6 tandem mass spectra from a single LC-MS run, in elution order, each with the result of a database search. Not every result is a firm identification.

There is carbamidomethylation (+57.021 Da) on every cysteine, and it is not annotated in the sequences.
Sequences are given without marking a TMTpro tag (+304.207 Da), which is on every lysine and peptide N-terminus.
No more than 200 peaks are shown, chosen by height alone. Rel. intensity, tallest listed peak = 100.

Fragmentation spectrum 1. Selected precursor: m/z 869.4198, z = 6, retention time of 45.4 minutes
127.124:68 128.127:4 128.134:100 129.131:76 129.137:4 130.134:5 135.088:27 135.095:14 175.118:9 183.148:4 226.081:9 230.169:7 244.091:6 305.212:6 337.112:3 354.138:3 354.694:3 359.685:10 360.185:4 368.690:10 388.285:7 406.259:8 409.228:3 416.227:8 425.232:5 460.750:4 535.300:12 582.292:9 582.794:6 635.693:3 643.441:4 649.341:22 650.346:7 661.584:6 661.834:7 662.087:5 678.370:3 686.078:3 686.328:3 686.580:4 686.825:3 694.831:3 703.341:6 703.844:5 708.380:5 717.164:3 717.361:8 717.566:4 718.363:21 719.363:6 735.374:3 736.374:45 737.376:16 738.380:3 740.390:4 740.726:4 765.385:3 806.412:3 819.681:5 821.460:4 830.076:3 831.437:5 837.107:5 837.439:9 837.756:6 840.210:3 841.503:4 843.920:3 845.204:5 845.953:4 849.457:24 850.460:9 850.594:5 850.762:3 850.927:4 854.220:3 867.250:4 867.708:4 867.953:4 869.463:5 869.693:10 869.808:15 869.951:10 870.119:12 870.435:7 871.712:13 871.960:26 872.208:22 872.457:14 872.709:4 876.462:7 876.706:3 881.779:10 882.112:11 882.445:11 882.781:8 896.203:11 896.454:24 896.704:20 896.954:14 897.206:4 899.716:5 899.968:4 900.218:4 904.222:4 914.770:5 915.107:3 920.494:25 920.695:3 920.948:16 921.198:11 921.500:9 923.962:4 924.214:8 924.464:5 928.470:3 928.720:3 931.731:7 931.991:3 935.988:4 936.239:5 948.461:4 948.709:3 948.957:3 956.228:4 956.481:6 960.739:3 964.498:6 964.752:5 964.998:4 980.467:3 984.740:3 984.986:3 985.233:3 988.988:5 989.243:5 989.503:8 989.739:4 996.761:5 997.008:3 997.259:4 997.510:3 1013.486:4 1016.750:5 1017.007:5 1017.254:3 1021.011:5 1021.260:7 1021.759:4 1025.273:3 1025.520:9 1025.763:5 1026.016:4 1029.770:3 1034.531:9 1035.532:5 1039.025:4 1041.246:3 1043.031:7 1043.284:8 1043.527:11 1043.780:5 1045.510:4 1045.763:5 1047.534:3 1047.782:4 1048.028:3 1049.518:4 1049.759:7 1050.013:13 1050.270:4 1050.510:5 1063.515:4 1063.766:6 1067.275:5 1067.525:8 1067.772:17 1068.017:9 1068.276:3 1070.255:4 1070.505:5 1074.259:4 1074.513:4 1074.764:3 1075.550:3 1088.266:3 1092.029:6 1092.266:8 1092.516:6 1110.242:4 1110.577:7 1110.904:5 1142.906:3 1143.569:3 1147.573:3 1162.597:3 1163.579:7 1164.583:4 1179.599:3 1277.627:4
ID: TDPYSCSLCPFSPTDPGWPAFMRINPLLDWTYRDIWDFLR selected as M+1 [55%]
Peak annotations: 175.118 y1 +R | 736.374 y5 | 368.690 y5++ | 849.457 y6 +I | 425.232 y6++ | 956.481 y14++ | 406.259 b1 +T | 718.363 y5-H2O | 359.685 y5-H2O++ | 416.227 y6-H2O++ | 305.212 whole tag | 127.124 tag reporter | 128.127 tag reporter | 128.134 tag reporter | 129.131 tag reporter | 129.137 tag reporter | 130.134 tag reporter | 360.185 y5-H2O++ 13C | 719.363 y5-H2O 13C | 737.376 y5 13C | 738.380 y5 13C2 | 850.460 y6 13C

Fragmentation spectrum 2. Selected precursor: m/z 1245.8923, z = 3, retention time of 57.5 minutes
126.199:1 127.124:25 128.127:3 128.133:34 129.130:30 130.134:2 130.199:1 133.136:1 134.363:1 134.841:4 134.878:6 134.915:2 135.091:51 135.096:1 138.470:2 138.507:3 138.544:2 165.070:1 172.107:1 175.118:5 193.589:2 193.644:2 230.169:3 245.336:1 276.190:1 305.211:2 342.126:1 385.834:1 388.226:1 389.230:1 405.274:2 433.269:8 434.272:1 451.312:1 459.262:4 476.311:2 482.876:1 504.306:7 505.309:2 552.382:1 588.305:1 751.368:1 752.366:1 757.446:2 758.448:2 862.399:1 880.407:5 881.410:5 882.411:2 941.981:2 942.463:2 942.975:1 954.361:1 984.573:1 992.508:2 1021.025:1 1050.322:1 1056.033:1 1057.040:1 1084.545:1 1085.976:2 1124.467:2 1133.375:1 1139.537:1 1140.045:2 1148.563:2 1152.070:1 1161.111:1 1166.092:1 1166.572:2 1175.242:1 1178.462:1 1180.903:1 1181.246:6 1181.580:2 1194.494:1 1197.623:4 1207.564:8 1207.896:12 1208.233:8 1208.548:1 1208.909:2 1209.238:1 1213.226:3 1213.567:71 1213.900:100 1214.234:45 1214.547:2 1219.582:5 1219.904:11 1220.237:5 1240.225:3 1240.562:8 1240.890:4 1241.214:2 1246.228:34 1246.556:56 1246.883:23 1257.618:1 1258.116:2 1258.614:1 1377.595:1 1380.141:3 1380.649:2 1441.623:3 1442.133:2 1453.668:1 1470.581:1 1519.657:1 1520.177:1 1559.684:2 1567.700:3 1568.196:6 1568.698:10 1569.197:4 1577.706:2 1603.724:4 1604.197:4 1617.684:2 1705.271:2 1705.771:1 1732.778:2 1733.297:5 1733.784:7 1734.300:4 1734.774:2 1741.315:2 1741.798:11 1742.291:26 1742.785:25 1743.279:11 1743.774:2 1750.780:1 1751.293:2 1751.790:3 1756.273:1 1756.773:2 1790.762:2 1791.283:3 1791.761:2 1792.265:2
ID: QAPGVGAVGGGSPEREEVGAGYNS[+79.9663]EDEYEAAAAR selected as M+1 [40%]; QAPGVGAVGGGSPEREEVGAGY[+79.9663]NSEDEYEAAAAR selected as M+1 [35%]; QAPGVGAVGGGS[+79.9663]PEREEVGAGYNSEDEYEAAAAR selected as M+1 [15%]
The site of the modification is ambiguous.
Peak annotations under the best match: 175.118 y1 +R | 388.226 y4 +AAA | 459.262 y5 +A | 588.305 y6 +E | 751.368 y7 +Y | 880.407 y8 +E | 1124.467 y10 +ED | 433.269 b1 +Q | 504.306 b2 +A | 757.446 b5 +PGV | 984.573 b8 +GAV | 941.981 b17++ | 862.399 y8-H2O | 405.274 a1 | 476.311 a2 | 305.211 whole tag | 127.124 tag reporter | 128.127 tag reporter | 128.133 tag reporter | 129.130 tag reporter | 130.134 tag reporter | 434.272 b1 13C | 505.309 b2 13C | 752.366 y7 13C | 758.448 b5 13C | 881.410 y8 13C | 882.411 y8 13C2

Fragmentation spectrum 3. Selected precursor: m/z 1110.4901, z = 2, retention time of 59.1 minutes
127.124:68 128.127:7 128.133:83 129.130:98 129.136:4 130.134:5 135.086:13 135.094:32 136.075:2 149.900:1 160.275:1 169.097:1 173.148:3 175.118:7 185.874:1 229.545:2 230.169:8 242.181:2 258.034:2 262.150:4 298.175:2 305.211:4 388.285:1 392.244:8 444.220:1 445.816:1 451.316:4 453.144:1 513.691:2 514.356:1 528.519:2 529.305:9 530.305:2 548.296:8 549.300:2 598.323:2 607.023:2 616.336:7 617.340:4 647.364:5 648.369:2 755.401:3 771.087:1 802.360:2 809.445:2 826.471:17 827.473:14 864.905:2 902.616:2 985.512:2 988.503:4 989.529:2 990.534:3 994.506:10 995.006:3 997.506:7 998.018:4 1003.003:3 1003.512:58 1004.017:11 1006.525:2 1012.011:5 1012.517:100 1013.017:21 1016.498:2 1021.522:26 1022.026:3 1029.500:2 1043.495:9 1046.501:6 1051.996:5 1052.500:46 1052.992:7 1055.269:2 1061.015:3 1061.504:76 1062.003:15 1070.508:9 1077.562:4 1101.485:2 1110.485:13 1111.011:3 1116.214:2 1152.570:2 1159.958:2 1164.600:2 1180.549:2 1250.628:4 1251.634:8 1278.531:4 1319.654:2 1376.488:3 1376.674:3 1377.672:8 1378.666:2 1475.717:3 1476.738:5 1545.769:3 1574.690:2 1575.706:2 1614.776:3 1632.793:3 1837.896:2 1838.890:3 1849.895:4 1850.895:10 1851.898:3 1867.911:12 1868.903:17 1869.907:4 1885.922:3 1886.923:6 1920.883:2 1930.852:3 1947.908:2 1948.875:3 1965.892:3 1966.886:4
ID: SSS[+79.9663]VGS[+79.9663]SSSYPISPAVSR selected as M+1 [55%]; SS[+79.9663]SVGS[+79.9663]SSSYPISPAVSR selected as M+1 [25%]
The site of the modification is ambiguous.
Peak annotations under the best match: 175.118 y1 +R | 262.150 y2 +S | 529.305 y5 +PAV | 616.336 y6 +S | 826.471 y8 +PI | 989.529 y9 +Y | 1250.628 y12 +SSS | 392.244 b1 +S | 802.360 b5 | 598.323 y6-H2O | 809.445 y8-NH3 | 1319.654 y13-H3PO4 | 1376.674 y14-H3PO4 | 548.296 b3-H3PO4 | 647.364 b4-H3PO4 | 1101.485 precursor-NH3++ | 136.075 Y immonium | 305.211 whole tag | 127.124 tag reporter | 128.127 tag reporter | 128.133 tag reporter | 129.130 tag reporter | 129.136 tag reporter | 130.134 tag reporter | 530.305 y5 13C | 549.300 b3-H3PO4 13C | 617.340 y6 13C | 648.369 b4-H3PO4 13C | 827.473 y8 13C | 990.534 y9 13C | 1251.634 y12 13C | 1377.672 y14-H3PO4 13C | 1378.666 y14-H3PO4 13C2

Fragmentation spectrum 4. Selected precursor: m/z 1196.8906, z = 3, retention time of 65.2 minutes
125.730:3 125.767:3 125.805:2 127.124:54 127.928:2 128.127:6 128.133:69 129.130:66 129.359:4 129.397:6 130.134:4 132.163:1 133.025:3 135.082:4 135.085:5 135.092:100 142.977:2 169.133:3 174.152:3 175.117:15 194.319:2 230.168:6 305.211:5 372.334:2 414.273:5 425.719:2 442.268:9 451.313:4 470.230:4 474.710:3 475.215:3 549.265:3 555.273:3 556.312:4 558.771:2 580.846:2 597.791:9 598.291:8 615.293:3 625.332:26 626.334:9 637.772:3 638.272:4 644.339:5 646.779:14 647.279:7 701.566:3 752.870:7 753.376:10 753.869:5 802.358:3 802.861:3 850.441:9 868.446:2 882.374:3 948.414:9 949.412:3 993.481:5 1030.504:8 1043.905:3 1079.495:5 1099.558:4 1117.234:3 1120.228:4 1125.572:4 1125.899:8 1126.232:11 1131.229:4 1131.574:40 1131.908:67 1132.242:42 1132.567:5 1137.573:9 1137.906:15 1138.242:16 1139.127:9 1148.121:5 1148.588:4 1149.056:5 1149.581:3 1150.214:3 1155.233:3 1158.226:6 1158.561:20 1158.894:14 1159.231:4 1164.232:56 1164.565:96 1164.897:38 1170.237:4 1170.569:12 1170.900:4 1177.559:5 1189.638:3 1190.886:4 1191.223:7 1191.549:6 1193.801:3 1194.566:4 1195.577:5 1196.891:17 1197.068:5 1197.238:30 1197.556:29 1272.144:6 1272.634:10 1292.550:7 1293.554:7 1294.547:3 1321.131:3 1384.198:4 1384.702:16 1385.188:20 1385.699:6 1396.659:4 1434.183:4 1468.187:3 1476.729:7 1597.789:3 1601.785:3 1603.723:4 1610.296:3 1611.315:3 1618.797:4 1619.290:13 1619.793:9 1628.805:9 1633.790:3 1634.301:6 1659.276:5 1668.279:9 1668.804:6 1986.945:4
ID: HGGS[+79.9663]PQPLATTPLSQEPVN[+0.9840]PPSEAS[+79.9663]PTRDR [85%]
Peak annotations: 175.117 y1 +R | 644.339 y5 | 882.374 y7 +AS[+79.9663] | 1292.550 y11 | 646.779 y11++ | 1603.723 y14 +PVN[+0.9840] | 802.358 y14++ | 1079.495 y19++ | 1321.131 y24++ | 442.268 b1 +H | 556.312 b3 +GG | 948.414 b6 +S[+79.9663]PQ | 474.710 b6++ | 1158.561 b8 +PL | 615.293 b9++ +A | 993.481 b16++ | 1149.056 b19++ +PVN[+0.9840] | 549.265 y10-H3PO4++ | 1194.566 y11-H3PO4 | 597.791 y11-H3PO4++ | 637.772 y11-H2O++ | 638.272 y11-NH3++ | 753.376 y14-H3PO4++ | 1030.504 y19-H3PO4++ | 1272.144 y24-H3PO4++ | 1384.702 y26-H3PO4++ | 1468.187 y27-H3PO4++ | 625.332 b4-H3PO4 | 850.441 b6-H3PO4 | 425.719 b6-H3PO4++ | 1148.588 b20-H3PO4++ | 414.273 a1 | 1164.232 precursor-H3PO4+++ | 1190.886 precursor-H2O+++ | 1196.891 precursor+++ | 470.230 internal-PTRD | 555.273 internal-PLSQE | 305.211 whole tag | 127.124 tag reporter | 128.127 tag reporter | 128.133 tag reporter | 129.130 tag reporter | 130.134 tag reporter | 475.215 b6++ 13C | 598.291 y11-H3PO4++ 13C | 626.334 b4-H3PO4 13C | 647.279 y11++ 13C | 802.861 y14++ 13C | 949.412 b6 13C | 1164.565 precursor-H3PO4+++ 13C | 1164.897 precursor-H3PO4+++ 13C2 | 1191.223 precursor-H2O+++ 13C | 1191.549 precursor-H2O+++ 13C2 | 1195.577 y11-H3PO4 13C | 1293.554 y11 13C | 1294.547 y11 13C2

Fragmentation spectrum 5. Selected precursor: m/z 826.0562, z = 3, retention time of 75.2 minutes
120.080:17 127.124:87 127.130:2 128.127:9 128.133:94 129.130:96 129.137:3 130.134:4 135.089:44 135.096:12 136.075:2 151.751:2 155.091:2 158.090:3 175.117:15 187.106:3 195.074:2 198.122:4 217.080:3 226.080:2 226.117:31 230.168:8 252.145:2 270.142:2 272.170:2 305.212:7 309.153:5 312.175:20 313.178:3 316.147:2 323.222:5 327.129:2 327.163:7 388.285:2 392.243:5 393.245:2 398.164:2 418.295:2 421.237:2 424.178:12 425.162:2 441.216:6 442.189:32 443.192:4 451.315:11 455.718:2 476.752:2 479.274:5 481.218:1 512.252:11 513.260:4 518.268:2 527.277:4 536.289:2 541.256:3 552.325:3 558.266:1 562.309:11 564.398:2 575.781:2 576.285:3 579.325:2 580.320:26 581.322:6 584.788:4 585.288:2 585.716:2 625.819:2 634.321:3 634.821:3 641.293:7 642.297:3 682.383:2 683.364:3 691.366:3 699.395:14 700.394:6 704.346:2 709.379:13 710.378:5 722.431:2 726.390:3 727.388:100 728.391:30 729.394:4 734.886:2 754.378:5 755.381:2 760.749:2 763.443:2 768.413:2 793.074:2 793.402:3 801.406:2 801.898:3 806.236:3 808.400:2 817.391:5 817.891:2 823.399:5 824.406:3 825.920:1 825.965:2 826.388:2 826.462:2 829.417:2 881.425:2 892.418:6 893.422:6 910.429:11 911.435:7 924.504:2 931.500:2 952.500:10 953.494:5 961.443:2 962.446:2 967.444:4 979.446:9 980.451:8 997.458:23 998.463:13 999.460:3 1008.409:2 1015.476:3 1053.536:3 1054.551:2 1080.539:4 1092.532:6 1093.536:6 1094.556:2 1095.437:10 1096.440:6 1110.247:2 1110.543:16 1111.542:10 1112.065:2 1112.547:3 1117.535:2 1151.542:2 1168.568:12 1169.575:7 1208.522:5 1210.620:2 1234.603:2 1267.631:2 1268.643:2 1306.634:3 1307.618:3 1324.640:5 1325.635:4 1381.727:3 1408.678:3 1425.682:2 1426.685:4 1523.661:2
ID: SSTFPQTDVLSSS[+79.9663]LEAEHR selected as M+1 [90%]; SSTFPQTDVLSS[+79.9663]SLEAEHR selected as M+1 [5%]
The site of the modification is ambiguous.
Peak annotations under the best match: 175.117 y1 +R | 312.175 y2 +H | 441.216 y3 +E | 512.252 y4 +A | 641.293 y5 +E | 754.378 y6 +L | 1008.409 y8 +SS[+79.9663] | 1095.437 y9 +S | 1208.522 y10 +L | 1523.661 y13 +TDV | 392.243 b1 +S | 479.274 b2 +S | 580.320 b3 +T | 727.388 b4 +F | 952.500 b6 +PQ | 1053.536 b7 +T | 1168.568 b8 +D | 1267.631 b9 +V | 158.090 y1-NH3 | 823.399 y7-H3PO4 | 910.429 y8-H3PO4 | 455.718 y8-H3PO4++ | 997.458 y9-H3PO4 | 1110.543 y10-H3PO4 | 1324.640 y12-H3PO4 | 1425.682 y13-H3PO4 | 562.309 b3-H2O | 709.379 b4-H2O | 1151.542 b8-NH3 | 552.325 a3 | 699.395 a4 | 924.504 a6 | 198.122 internal-PQ-CO | 217.080 internal-TD | 226.117 internal-PQ | 309.153 internal-PQT-H2O | 316.147 internal-TDV | 327.163 internal-PQT | 442.189 internal-PQTD | 541.256 internal-PQTDV | 120.080 F immonium | 305.212 whole tag | 127.124 tag reporter | 127.130 tag reporter | 128.127 tag reporter | 128.133 tag reporter | 129.130 tag reporter | 129.137 tag reporter | 130.134 tag reporter | 313.178 y2 13C | 393.245 b1 13C | 443.192 internal-PQTD 13C | 513.260 y4 13C | 581.322 b3 13C | 642.297 y5 13C | 700.394 a4 13C | 710.378 b4-H2O 13C | 728.391 b4 13C | 729.394 b4 13C2 | 755.381 y6 13C | 824.406 y7-H3PO4 13C | 911.435 y8-H3PO4 13C | 998.463 y9-H3PO4 13C | 999.460 y9-H3PO4 13C2 | 1096.440 y9 13C | 1111.542 y10-H3PO4 13C | 1112.547 y10-H3PO4 13C2 | 1169.575 b8 13C | 1268.643 b9 13C | 1325.635 y12-H3PO4 13C | 1426.685 y13-H3PO4 13C

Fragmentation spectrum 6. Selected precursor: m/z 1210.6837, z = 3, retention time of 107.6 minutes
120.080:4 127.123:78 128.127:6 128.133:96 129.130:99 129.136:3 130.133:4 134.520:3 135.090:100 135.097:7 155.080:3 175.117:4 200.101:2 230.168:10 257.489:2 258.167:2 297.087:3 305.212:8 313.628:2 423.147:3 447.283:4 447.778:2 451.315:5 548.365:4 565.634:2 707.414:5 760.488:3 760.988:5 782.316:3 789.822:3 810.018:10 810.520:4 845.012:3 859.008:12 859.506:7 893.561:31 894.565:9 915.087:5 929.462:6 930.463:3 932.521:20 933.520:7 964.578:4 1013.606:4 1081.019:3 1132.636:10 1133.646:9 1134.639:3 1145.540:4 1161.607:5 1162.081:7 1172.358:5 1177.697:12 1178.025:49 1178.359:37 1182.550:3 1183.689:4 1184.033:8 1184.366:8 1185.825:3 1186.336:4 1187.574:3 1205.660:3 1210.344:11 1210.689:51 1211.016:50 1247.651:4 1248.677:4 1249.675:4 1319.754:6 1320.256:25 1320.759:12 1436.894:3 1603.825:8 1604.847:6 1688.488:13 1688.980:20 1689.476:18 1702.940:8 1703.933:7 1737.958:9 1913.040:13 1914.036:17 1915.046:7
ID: SKS[+79.9663]PPKVPIVIQDDSLPAGPPPQIR selected as M+1 [85%]; S[+79.9663]KSPPKVPIVIQDDSLPAGPPPQIR selected as M+1 [5%]
The site of the modification is ambiguous.
Peak annotations under the best match: 175.117 y1 +R | 707.414 y6 | 932.521 y9 +PAG | 1132.636 y11 +SL | 1247.651 y12 +D | 1603.825 y15 +IQD | 1913.040 y18 +PIV | 1319.754 y22++ | 859.008 b7++ | 1013.606 b10++ +PIV | 893.561 b3-H3PO4 | 447.283 b3-H3PO4++ | 760.488 b6-H3PO4++ | 810.018 b7-H3PO4++ | 915.087 b9-H3PO4++ | 1177.697 precursor-H3PO4+++ | 1210.344 precursor+++ | 155.080 internal-GP | 305.212 whole tag | 127.123 tag reporter | 128.127 tag reporter | 128.133 tag reporter | 129.130 tag reporter | 129.136 tag reporter | 130.133 tag reporter | 760.988 b6-H3PO4++ 13C | 810.520 b7-H3PO4++ 13C | 859.506 b7++ 13C | 894.565 b3-H3PO4 13C | 933.520 y9 13C | 1133.646 y11 13C | 1178.025 precursor-H3PO4+++ 13C | 1178.359 precursor-H3PO4+++ 13C2 | 1210.689 precursor+++ 13C | 1211.016 precursor+++ 13C2 | 1320.256 y22++ 13C | 1320.759 y22++ 13C2 | 1914.036 y18 13C | 1915.046 y18 13C2

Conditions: Species in the dataset: Homo sapiens and Bos taurus. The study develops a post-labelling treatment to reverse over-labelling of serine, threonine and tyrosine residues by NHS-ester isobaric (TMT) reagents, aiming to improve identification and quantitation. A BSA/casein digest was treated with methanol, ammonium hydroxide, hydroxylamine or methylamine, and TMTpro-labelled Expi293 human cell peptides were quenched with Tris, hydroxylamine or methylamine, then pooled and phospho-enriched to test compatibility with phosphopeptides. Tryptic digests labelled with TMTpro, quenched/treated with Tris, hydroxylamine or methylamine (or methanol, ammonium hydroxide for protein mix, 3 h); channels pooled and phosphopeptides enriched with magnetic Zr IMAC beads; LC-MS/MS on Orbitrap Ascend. Conditions of this sample: strain: Expi293; material: cell line tryptic peptides; treatment: pooled quench conditions; extract: phosphopeptide enriched (Zr IMAC); pooled channels: Tris, hydroxylamine, methylamine quench. Protein digestion was performed with trypsin. Note that the data were acquired on Orbitrap Ascend with HCD fragmentation.